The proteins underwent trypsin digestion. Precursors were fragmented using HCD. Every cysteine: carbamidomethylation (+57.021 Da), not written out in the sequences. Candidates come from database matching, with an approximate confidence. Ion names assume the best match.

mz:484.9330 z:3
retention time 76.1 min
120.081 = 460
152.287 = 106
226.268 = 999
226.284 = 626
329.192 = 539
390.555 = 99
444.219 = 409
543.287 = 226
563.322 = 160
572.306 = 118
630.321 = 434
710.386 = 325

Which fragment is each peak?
{"329.192": "y(3) +GPR", "444.219": "y(4) +N[Deamidated]", "543.287": "y(5) +V", "630.321": "y(6) +S", "563.322": "b(5)", "710.386": "b(6) +F", "120.081": "imm(F)"}

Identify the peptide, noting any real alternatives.
* KTYIGFLSVN[Deamidated]GPR (confidence 0.99)

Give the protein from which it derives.
DNA-directed RNA polymerase subunit alpha (rpoA, Q8HUH2, Chlamydomonas reinhardtii), residues 119 to 131.

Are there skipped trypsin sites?
Yes, 1: after K1.